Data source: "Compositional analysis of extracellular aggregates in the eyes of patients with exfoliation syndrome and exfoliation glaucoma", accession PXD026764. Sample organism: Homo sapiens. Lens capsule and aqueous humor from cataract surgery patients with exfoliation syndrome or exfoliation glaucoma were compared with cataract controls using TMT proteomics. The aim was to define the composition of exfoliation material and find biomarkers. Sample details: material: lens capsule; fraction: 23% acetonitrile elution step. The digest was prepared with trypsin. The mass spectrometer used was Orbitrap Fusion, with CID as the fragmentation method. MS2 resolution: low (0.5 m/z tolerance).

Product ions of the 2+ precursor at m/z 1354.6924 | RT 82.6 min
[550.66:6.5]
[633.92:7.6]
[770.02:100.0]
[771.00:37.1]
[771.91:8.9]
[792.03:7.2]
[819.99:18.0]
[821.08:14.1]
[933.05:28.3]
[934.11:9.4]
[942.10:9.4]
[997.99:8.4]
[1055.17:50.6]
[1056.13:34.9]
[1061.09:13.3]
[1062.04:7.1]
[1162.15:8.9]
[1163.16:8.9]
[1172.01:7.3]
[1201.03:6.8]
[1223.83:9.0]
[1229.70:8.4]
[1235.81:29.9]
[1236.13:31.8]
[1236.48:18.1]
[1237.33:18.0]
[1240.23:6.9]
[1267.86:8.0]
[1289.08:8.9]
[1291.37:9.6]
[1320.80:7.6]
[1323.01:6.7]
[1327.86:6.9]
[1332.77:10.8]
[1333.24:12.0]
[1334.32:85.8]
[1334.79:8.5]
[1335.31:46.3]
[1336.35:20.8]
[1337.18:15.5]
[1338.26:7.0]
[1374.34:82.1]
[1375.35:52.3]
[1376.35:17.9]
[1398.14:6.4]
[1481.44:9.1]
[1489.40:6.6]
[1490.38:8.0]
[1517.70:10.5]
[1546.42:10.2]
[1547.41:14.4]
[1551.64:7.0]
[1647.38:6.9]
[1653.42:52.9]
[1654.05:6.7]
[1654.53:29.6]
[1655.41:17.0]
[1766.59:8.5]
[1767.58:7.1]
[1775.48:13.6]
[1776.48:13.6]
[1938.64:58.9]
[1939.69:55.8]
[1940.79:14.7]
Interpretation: [TMT6plex]-AGLYGEIGATGDFGDIGDTINLPGR, probability 0.80
Annotated peaks:
* 633.92 = b4
* 770.02 = y7
* 771.00 = y7 isotope
* 792.03 = a6
* 819.99 = b6
* 933.05 = b7
* 934.11 = b7 isotope
* 942.10 = y9
* 1055.17 = y10
* 1056.13 = y10 isotope
* 1061.09 = b9
* 1062.04 = b9 isotope
* 1162.15 = b10
* 1334.32 = b12
* 1374.34 = y13
* 1375.35 = y13 isotope
* 1481.44 = b13
* 1489.40 = y14
* 1546.42 = y15
* 1647.38 = y16
* 1653.42 = b15
* 1766.59 = b16
* 1767.58 = b16 isotope
* 1775.48 = y18
* 1776.48 = y18 isotope
* 1938.64 = b18
* 1939.69 = b18 isotope